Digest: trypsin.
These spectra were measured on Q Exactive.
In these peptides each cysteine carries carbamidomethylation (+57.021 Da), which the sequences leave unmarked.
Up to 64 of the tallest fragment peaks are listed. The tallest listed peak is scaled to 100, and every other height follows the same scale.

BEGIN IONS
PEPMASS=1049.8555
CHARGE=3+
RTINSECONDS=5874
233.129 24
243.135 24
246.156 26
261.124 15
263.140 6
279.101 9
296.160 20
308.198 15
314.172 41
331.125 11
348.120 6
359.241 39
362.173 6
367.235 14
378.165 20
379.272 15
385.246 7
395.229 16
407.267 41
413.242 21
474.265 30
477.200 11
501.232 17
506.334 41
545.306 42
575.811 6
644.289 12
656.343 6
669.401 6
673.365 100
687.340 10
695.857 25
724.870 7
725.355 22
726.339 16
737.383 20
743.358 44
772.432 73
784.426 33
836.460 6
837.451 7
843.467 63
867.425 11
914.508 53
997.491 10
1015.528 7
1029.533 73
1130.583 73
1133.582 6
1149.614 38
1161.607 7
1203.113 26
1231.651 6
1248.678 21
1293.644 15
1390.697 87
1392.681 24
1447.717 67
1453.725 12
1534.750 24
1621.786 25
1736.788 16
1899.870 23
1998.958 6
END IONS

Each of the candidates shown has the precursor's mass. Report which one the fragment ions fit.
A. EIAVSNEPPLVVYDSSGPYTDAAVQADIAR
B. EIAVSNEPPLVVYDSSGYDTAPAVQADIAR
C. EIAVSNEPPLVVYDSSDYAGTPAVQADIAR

(A)
How many b and y ions does each candidate match? 25 for A, 22 for B and 20 for C.

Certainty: 99%
Identified fragments: 246.156 is y2, 359.241 is y3, 474.265 is y4, 545.306 is y5, 673.365 is y6, 772.432 is y7, 843.467 is y8, 914.508 is y9, 1029.533 is y10, 1130.583 is y11, 1293.644 is y12, 1390.697 is y13, 695.857 is y13++, 1447.717 is y14, 1534.750 is y15, 1621.786 is y16, 1899.870 is y18, 1998.958 is y19, 1203.113 is y23++, 243.135 is b2, 314.172 is b3, 413.242 is b4, 743.358 is b7, 1149.614 is b11, 1248.678 is b12, 656.343 is y6-NH3, 687.340 is y13-NH3++, 296.160 is b3-H2O, 395.229 is b4-H2O, 725.355 is b7-H2O, 726.339 is b7-NH3, 1231.651 is b12-NH3, 385.246 is a4, 233.129 is int. PY-CO, 261.124 is int. PY, 263.140 is int. VY, 308.198 is int. PPL, 331.125 is int. SNE, 362.173 is int. PYT, 378.165 is int. VYD, 407.267 is int. PPLV, 477.200 is int. PYTD, 506.334 is int. PPLVV, 669.401 is int. PPLVVY